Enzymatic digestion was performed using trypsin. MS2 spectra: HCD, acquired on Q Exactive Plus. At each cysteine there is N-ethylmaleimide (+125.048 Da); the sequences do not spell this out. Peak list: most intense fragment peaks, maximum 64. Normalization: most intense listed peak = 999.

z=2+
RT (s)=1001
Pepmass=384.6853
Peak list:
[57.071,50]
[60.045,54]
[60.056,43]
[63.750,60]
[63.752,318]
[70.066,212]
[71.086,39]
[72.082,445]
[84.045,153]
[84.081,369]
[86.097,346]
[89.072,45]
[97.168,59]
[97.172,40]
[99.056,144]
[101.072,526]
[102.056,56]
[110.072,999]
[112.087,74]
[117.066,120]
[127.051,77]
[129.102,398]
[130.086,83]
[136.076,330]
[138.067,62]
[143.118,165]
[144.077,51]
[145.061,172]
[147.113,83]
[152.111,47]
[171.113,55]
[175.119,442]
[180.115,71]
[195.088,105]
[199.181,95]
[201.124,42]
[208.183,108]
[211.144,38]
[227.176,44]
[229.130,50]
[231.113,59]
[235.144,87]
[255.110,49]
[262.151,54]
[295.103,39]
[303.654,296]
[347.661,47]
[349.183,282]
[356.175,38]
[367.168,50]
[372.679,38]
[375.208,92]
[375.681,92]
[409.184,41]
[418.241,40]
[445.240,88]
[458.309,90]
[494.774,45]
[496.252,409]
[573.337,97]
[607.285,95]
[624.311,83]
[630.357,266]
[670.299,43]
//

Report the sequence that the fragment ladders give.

The precursor has m/z 384.6853 and charge 2+, which gives a neutral mass of 767.356 Da.

y series, read from the C-terminus, beginning at water plus a proton (19.018):
y1 175.119: +156.101 = R
y2 262.151: +87.032 = S
y3 349.183: +87.032 = S
y4 496.252: +147.069 = F
y5 624.311: +128.059 = Q
Going from the last y ion to the whole peptide (MH+): 144.05 = tentatively G + S, order unknown

Partial sequence: [144.05]QFSSR.

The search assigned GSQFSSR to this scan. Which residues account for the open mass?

The gap of 144.05 is GS, calculated 144.053.
Its calculated mass is 767.356 Da, and the precursor gives 767.356.

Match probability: 0.99
Marked peaks: 60.045 = Imm-S, 84.045 = Imm-Q-NH3, 101.072 = Imm-Q, 112.087 = Imm-R-NH3, 117.066 = a2, 127.051 = b2-H2O, 145.061 = b2, 175.119 = y1, 255.110 = b3-H2O, 262.151 = y2, 303.654 = y5-H2O++, 347.661 = y6-NH3++, 349.183 = y3, 356.175 = y6++, 375.681 = precursor-H2O++, 496.252 = y4, 607.285 = y5-NH3, 624.311 = y5
Another precursor seems to contribute: HGDVIAR, charge 2, m/z 384.21; its peaks: 195.088 = b2, 409.184 = b4, 458.309 = y4, 573.337 = y5, 630.357 = y6